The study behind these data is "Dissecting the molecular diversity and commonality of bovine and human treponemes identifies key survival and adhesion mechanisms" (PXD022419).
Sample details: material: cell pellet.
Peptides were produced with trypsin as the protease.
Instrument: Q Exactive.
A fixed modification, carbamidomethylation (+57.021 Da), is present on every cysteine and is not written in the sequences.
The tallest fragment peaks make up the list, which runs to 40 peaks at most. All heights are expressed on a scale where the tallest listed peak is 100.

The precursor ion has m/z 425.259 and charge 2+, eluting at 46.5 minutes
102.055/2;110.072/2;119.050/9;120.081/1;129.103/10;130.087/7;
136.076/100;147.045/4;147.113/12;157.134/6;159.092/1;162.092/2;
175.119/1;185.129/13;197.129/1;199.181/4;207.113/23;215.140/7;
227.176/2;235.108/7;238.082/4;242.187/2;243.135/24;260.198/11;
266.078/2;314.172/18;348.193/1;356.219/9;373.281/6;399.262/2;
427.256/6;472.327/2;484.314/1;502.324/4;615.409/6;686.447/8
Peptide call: YALEIIK
Certainty: 99%
Mods: none
Source protein: Selenide, water dikinase (selD, A0A0B7GWY0)
Residues: 202-208
Order not fixed by the main ion series: none
Annotated peaks: immonium E = 102.055; y_1-H2O = 129.103; y_1-NH3 = 130.087; immonium Y = 136.076; y_1 = 147.113; internal-AL-CO = 157.134; internal-AL = 185.129; internal-II-CO = 199.181; a_2 = 207.113; internal-LE-CO = 215.140; internal-II = 227.176; b_2 = 235.108; y_2-H2O = 242.187; internal-LE = 243.135; y_2 = 260.198; internal-ALE = 314.172; b_3 = 348.193; internal-LEI = 356.219; y_3 = 373.281; internal-ALEI = 427.256; y_4-H2O = 484.314; y_4 = 502.324; y_5 = 615.409; y_6 = 686.447